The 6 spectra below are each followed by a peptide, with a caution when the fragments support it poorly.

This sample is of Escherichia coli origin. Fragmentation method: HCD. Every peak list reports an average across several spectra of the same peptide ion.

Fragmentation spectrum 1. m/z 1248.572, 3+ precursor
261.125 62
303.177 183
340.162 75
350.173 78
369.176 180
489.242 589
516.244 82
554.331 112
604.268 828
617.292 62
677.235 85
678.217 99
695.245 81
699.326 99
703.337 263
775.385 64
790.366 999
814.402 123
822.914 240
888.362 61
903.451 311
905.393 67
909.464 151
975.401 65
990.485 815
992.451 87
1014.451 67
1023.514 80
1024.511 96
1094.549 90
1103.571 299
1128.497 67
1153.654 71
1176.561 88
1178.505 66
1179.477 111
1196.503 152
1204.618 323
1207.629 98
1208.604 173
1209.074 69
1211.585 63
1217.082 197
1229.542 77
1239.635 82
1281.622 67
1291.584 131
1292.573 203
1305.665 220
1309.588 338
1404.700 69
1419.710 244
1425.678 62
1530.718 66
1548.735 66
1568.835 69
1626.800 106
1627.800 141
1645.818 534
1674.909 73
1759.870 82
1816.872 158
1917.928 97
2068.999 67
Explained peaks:
  303.177 y2 +QR
  489.242 y4 +GE
  604.268 y5 +N[+0.9840]
  703.337 y6 +V
  790.366 y7 +S
  903.451 y8 +L
  990.485 y9 +S
  1103.571 y10 +L
  1204.618 y11 +T
  1305.665 y12 +T
  695.245 b6
  1196.503 b11
  1309.588 b12 +I
  677.235 b6-H2O
  678.217 b6-NH3
  888.362 b8-NH3
  1179.477 b11-NH3
  1291.584 b12-H2O
  1292.573 b12-NH3
  1530.718 b15-H2O
  369.176 internal-PAAE
  516.244 internal-PAAEF
  617.292 internal-PAAEFT
Rank 1: AFDNSC[+57.0215]PLSGFIPAAEFTGDPQ[+0.9840]N[+0.9840]TTLSLSVN[+0.9840]GEQR
Est. probability: 0.95
Other candidates: AFDN[+0.9840]SC[+57.0215]PLSGFIPAAEFTGDPQN[+0.9840]TTLSLSVN[+0.9840]GEQR (confidence 0.05)
The peaks do not settle the modification site.

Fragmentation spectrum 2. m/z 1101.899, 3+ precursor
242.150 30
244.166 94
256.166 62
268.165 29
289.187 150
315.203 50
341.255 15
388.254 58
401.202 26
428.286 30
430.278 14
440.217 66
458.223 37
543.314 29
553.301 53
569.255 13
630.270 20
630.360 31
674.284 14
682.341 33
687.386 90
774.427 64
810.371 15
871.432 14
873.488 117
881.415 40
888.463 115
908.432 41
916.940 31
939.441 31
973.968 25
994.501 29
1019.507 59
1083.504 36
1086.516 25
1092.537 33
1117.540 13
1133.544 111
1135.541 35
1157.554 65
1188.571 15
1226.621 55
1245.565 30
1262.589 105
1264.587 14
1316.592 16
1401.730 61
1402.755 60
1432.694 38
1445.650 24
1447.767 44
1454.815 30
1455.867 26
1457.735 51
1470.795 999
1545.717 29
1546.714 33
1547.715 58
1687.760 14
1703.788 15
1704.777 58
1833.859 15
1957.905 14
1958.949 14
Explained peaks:
  289.187 y3 +AAK
  388.254 y4 +V
  687.386 y7 +PAM
  774.427 y8 +S
  888.463 y9 +N
  1019.507 y10 +M
  1133.544 y11 +N
  1262.589 y12 +E
  1432.694 y14 +GL
  1547.715 y15 +D
  881.415 y17++ +TI
  916.940 y18++ +A
  871.432 y9-NH3
  1245.565 y12-NH3
  908.432 y18-NH3++
  242.150 internal-VAA
  401.202 internal-ATID
Rank 1: AKAYGSTNPINVVRATIDGLENMNSPAMVAAK
Est. probability: 0.90
Other candidates: n/a

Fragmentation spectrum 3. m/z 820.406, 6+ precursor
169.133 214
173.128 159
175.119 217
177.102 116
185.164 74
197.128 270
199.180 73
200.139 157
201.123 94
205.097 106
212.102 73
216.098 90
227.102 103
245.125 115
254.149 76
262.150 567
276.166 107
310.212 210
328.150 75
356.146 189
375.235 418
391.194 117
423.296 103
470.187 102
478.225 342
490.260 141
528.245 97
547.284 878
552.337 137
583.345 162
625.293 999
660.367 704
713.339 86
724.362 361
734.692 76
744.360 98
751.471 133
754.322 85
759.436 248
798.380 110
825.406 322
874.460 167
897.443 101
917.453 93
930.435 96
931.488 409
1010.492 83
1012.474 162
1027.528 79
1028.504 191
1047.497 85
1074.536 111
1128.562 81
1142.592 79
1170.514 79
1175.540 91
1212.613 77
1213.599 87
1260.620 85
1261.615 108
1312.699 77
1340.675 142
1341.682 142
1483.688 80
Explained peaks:
  175.119 y1 +R
  262.150 y2 +S
  391.194 y3 +E
  478.225 y4 +S
  625.293 y5 +F
  724.362 y6 +V
  825.406 y7 +T
  1010.492 y9 +GQ
  1213.599 y23++
  1128.562 y31+++
  1028.504 b10
  1212.613 b12 +LA
  1340.675 b13 +Q
  917.453 b18++
  798.380 b22+++
  245.125 y2-NH3
  1312.699 a13
  1341.682 b13 isotope
Rank 1: AADREAVESVLAQHGLADC[+57.0215]VHYVGQAVSGDRFVITANGQTVFSESR
Est. probability: 0.90
Other candidates: n/a

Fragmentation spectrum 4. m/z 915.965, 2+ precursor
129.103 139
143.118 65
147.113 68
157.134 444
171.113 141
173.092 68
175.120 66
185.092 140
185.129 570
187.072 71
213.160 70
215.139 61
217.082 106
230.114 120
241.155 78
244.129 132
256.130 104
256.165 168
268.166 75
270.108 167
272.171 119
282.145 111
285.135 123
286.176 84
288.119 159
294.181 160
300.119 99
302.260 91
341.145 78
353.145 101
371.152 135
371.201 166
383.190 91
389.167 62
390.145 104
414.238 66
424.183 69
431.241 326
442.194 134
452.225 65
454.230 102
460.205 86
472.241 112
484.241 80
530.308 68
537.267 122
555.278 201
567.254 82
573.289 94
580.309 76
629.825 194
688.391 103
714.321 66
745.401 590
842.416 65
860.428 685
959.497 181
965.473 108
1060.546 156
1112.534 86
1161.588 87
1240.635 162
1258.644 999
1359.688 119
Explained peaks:
  147.113 y1 +K
  294.181 y2 +F
  431.241 y3 +H
  530.308 y4 +V
  745.401 y7 +GGT
  860.428 y8 +N[+0.9840]
  959.497 y9 +V
  1060.546 y10 +T
  1161.588 y11 +T
  1258.644 y12 +P
  629.825 y12++
  1359.688 y13 +T
  185.129 b2 +AL
  256.165 b3 +A
  472.241 b5 +DT
  573.289 b6 +T
  129.103 y1-H2O
  842.416 y8-H2O
  1240.635 y12-H2O
  454.230 b5-H2O
  555.278 b6-H2O
  157.134 a2
  187.072 internal-AD
  217.082 internal-DT
  270.108 internal-ADT-H2O
  285.135 internal-HF
  288.119 internal-ADT
  389.167 internal-ADTT
Rank 1: ALADTTPTTVN[+0.9840]GGTVHFK
Est. probability: 0.99
Other candidates: n/a

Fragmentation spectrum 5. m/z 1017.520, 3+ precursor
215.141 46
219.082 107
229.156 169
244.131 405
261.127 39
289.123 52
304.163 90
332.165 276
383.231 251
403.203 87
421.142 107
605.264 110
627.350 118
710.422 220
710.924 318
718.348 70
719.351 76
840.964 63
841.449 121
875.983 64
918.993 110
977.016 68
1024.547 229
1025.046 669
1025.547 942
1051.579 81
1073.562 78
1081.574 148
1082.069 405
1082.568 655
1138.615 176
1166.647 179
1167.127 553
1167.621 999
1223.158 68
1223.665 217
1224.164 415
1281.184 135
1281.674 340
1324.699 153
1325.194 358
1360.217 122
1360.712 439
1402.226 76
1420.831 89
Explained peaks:
  304.163 y2 +ER
  841.449 y7
  1051.579 y9 +PL
  710.422 y12++ +IRV
  918.993 y17++
  1025.046 y19++ +PN[+0.9840]
  1082.069 y20++ +N
  1138.615 y21++ +L
  1167.127 y22++ +G
  1223.665 y23++ +L
  1281.184 y24++ +D
  1324.699 y25++ +S
  1360.217 y26++ +A
  332.165 b3 +AIM[+15.9949]
  403.203 b4 +A
  605.264 b6 +SD
  718.348 b7 +L
  1073.562 y20-NH3++
  1081.574 b11-H2O
  421.142 internal-M[+15.9949]ASD
  710.924 y12++ isotope
  1025.547 y19++ isotope
  1082.568 y20++ isotope
  1167.621 y22++ isotope
  1224.164 y23++ isotope
  1281.674 y24++ isotope
  1325.194 y25++ isotope
Rank 1: AIM[+15.9949]ASDLGLNPN[+0.9840]SAGSDIRVPLPPLTEER
Est. probability: 0.65
Other candidates: AIM[+15.9949]ASDLGLN[+0.9840]PNSAGSDIRVPLPPLTEER (confidence 0.25)
The peaks do not settle the modification site.

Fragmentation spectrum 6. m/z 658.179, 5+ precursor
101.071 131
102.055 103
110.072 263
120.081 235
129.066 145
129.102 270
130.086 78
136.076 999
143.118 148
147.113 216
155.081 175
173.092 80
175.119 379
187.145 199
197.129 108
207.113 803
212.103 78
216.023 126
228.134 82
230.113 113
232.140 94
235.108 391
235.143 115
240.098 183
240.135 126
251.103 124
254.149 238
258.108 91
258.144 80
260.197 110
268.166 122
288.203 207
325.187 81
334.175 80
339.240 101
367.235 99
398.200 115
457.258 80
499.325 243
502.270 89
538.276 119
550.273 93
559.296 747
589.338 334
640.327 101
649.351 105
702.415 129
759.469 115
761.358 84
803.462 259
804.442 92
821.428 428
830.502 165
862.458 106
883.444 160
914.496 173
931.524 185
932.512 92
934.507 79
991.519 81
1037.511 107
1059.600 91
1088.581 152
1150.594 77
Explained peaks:
  147.113 y1 +K
  260.197 y2 +L
  589.338 y7
  702.415 y8 +L
  803.462 y9 +T
  931.524 y10 +Q
  129.102 y1-H2O
  130.086 y1-NH3
  258.144 y6-NH3++
  914.496 y10-NH3
  457.258 y10-H2O++
  1088.581 b11-H2O
  228.134 internal-LGG
  101.071 Imm-Q
  110.072 Imm-H
  120.081 Imm-F
  932.512 y10 isotope
Rank 1: AIAPLLFGADHLVLQQQRVATIQTLGGSGALK
Est. probability: 0.60
Other candidates: n/a